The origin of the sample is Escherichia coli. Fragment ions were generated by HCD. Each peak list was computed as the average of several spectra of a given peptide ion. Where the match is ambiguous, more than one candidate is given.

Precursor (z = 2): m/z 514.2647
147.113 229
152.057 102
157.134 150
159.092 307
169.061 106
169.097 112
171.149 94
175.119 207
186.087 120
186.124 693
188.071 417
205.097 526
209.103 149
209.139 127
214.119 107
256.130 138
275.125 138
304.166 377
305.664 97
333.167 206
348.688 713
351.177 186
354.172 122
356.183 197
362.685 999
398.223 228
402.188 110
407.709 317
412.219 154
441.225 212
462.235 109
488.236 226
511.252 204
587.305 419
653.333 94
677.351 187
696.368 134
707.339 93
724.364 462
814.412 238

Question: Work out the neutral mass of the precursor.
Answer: Mass (neutral) 1026.515 Da, computed as (m/z − 1.00728) × 2.

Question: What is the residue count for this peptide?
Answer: The peptide has 8 residues.

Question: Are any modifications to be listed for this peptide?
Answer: None to report.

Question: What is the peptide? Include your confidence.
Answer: NVHHVHVW (confident)

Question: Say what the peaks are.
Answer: {"y1 +W": 205.097, "y2 +V": 304.166, "y3 +H": 441.225, "y5 +HV": 677.351, "y6 +H": 814.412, "y6(2+)": 407.709, "b2 +NV": 214.119, "b3 +H": 351.177, "b4 +H": 488.236, "b5 +V": 587.305, "b6 +H": 724.364, "b6(2+)": 362.685, "b7(2+) +V": 412.219, "b3-H2O": 333.167, "b6-NH3": 707.339, "b6-NH3(2+)": 354.172, "a2": 186.124, "a6": 696.368, "internal HH": 275.125, "internal HHVH": 511.252, "W immonium": 159.092}

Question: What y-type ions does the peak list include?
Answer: y1, y2, y3, y5 and y6.

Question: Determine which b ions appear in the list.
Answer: b2, b3, b4, b5, b6 and b7.

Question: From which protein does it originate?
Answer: Zinc transporter ZitB (zitB, P75757), residues 238 to 245.

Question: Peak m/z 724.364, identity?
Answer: The peak at m/z 724.364 is the ion b6, which here means the first 6 residues (NVHHVH), charge 1+.